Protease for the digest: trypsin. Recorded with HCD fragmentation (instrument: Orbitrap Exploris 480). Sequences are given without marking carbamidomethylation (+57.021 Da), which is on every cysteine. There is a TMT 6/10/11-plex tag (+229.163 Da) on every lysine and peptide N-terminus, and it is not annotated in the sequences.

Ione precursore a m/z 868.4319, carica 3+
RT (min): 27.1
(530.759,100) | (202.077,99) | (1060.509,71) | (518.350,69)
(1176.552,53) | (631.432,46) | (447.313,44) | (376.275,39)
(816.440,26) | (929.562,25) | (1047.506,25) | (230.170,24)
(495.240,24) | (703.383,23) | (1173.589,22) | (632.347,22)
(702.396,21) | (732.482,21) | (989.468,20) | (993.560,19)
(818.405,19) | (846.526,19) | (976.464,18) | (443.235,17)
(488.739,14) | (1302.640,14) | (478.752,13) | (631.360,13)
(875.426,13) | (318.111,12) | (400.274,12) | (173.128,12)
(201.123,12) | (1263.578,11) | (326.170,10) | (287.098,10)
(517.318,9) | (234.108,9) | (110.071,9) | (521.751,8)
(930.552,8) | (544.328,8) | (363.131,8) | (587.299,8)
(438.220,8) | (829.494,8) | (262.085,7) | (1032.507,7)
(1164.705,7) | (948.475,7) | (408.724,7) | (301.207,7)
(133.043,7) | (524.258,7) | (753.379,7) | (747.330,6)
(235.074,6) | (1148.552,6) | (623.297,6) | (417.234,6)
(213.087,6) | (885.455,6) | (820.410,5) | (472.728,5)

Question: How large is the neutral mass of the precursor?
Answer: Result 2602.274 Da; calc: (m/z − 1.00728) × 3.

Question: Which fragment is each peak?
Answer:
376.275	y1
447.313	y2
518.350	y3
631.432	y4
732.482	y5
846.526	y6
993.560	y7
301.207	b1
400.274	b2
544.328	b4
631.360	b5
702.396	b6
816.440	b7
976.464	b8
1047.506	b9
1176.552	b10
1263.578	b11
829.494	y6-17
929.562	y7-64
948.475	a8
1148.552	a10
363.131	internal M[Oxidation]NT
133.043	immonium C(cam)
230.170	tag ion

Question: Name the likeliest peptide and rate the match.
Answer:
1) AVGSSANCAESM[Oxidation]TVM[Oxidation]NTIAAK 99%

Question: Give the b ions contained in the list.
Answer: b1, b2, b4, b5, b6, b7, b8, b9, b10 and b11.

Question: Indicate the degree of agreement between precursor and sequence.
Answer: Calc. m/z 868.4342, error -2.6 ppm.

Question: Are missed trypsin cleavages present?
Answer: No.